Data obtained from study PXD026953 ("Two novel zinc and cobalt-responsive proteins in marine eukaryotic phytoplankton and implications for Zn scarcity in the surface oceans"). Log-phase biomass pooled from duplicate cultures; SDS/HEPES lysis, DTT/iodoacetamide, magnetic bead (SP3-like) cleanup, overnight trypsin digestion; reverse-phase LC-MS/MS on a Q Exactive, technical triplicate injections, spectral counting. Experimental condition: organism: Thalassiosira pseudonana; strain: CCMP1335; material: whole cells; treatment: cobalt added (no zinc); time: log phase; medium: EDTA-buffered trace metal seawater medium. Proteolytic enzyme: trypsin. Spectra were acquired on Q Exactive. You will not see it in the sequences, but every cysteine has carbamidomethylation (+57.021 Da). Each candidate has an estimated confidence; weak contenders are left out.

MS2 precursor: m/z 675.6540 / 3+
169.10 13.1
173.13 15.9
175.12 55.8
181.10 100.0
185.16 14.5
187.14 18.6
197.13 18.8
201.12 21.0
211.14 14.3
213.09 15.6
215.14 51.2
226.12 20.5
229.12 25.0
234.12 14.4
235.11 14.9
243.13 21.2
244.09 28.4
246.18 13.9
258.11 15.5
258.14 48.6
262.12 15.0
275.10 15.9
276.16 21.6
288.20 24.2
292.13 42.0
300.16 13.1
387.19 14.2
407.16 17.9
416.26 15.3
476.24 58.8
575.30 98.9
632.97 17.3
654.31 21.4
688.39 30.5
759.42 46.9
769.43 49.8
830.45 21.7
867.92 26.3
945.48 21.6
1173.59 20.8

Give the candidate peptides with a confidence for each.
YQDMADKDLDAAIVAEEK 99%

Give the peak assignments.
201.12: int. DL-CO | 229.12: int. DL | 244.09: int. QD | 258.11: int. DAA | 258.14: y(2)-H2O | 275.10: b(2)-NH3 | 276.16: y(2) | 292.13: b(2) | 300.16: int. LDA | 387.19: y(3)-H2O | 407.16: b(3) | 476.24: y(4) | 575.30: y(5) | 688.39: y(6) | 759.42: y(7) | 830.45: y(8) | 945.48: y(9) | 1173.59: y(11)

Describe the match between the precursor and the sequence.
Calc. m/z 675.6542, error -0.3 ppm.

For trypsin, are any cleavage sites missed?
It contains 1, located after K7.

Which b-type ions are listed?
b2 and b3.